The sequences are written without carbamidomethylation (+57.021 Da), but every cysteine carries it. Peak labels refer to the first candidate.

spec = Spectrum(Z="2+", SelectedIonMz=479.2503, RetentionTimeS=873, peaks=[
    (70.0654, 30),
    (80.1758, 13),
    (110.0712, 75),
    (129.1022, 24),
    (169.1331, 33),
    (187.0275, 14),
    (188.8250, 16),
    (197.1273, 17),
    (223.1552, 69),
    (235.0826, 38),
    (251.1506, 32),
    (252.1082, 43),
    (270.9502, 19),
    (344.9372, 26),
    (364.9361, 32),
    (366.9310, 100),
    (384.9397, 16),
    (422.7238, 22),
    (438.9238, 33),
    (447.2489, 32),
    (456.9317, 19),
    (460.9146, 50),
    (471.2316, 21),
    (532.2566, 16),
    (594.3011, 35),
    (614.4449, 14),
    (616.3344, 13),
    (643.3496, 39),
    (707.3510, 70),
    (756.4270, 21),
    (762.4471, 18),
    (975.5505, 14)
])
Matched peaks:
707.3510: y6
251.1506: b2
643.3496: y6-CH4SO
223.1552: a2
447.2489: precursor-CH4SO++
110.0712: imm(H)
Candidates, best first:
- HIGQVM(ox)TR [weak, 60%]
- none of these [weak, 40%]
Precursor neutral mass: 956.486 Da

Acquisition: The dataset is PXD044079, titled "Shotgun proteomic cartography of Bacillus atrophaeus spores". Sample from Bacillus atrophaeus ATCC 9372. Experimental condition: strain: ATCC 9372; material: spores; extract: SDS-PAGE single band, trypsin digest. The protease here was trypsin. These spectra were measured on Q Exactive HF.